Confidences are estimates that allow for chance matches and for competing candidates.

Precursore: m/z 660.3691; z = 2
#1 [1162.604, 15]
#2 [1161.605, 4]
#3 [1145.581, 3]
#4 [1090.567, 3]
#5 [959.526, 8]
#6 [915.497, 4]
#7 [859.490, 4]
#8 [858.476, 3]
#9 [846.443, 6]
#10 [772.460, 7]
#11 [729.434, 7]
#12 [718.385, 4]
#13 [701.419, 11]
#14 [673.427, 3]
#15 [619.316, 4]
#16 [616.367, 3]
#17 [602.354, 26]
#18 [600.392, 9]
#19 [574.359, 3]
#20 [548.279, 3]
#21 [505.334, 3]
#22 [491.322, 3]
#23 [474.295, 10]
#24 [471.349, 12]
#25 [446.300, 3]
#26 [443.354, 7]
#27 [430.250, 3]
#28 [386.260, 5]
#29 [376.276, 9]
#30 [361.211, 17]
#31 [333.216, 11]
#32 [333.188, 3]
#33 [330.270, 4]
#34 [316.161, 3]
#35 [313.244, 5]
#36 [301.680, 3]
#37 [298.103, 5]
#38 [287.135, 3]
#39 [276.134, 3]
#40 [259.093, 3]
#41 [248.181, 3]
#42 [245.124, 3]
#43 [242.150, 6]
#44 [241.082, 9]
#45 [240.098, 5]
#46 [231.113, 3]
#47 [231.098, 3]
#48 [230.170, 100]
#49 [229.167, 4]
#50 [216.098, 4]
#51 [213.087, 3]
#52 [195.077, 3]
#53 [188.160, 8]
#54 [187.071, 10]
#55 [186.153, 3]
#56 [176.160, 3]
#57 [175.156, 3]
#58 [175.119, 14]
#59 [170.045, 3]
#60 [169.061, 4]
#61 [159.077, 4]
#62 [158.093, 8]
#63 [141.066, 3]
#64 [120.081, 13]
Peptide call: [TMT6plex]-MLQVASQASR
P(correct): 99%
Modified residues: a TMT 6/10/11-plex tag on the N-terminus | Chemical formula: C52[13C]4H99N16[15N]O17S | Matched intensity: 54% | Backbone bonds with an ion: 8 of 9 | Protein: WW domain-binding protein 2 (Wbp2, P97765) | Location: 126-135 | Measured neutral mass: 1318.724 Da | Order not fixed by the main ion series: A8-S9
Peak labels:
whole tag 230.170
b3 602.354
b1 361.211
y1 175.119
b4 701.419
a1 333.216
b2 474.295
y9 959.526
y1-NH3 158.093
b5 772.460
y8 846.443
y7 718.385
y6 619.316
b6 859.490
y2-NH3 245.124
y3-NH3 316.161
ASQ internal 287.135
a2 446.300
y5 548.279
y3 333.188
a3 574.359
a4 673.427

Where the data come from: Source organism: Mus musculus. The enzyme used for digestion was trypsin. What were the spectra measured on? Q Exactive HF.